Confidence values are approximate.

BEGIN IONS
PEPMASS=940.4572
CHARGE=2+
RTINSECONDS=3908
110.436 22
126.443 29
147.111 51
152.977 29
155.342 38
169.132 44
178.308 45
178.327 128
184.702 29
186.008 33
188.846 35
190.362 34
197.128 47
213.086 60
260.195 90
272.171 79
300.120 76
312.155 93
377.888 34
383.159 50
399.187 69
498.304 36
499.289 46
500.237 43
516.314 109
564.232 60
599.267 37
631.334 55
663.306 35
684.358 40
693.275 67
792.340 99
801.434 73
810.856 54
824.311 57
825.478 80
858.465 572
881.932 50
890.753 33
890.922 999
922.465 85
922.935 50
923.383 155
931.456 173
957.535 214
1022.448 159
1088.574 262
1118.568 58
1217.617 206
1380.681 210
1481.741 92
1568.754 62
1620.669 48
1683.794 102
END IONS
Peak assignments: 147.111 is y1, 260.195 is y2, 516.314 is y4, 631.334 is y5, 801.434 is y7, 858.465 is y8, 957.535 is y9, 1088.574 is y10, 1217.617 is y11, 1380.681 is y12, 1481.741 is y13, 1568.754 is y14, 1683.794 is y15, 890.922 is y16^2, 197.128 is b2, 312.155 is b3, 399.187 is b4, 500.237 is b5, 663.306 is b6, 792.340 is b7, 923.383 is b8, 1022.448 is b9, 498.304 is y4-18, 499.289 is y4-17, 881.932 is y16-18^2, 169.132 is a2, 931.456 is precursor-18^2, 213.086 is internal PD, 300.120 is internal PDS, 564.232 is internal PDSTY, 693.275 is internal PDSTYE
Suggested sequence: VPDSTYEMVGGLDQQIK
Match confidence: 99%
Modified residues: none
Molecular formula: C81H130N20O29S
Monoisotopic mass: 1878.9033 Da
Precursor mass error: -1.9 ppm
Bond coverage: 14 of 16
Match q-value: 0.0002
Measured neutral mass: 1878.900 Da
Order not shown by the fragments: G11-L12

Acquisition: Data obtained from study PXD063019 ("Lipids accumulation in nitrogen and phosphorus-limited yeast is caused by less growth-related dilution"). The study's record names Yarrowia lipolytica and Rhodotorula toruloides. Sample details: strain: IFO0880; material: cells; method: label-free data-dependent acquisition, Orbitrap Fusion Lumos. Peptides were produced with trypsin as the protease. MS2 fragmentation method: HCD.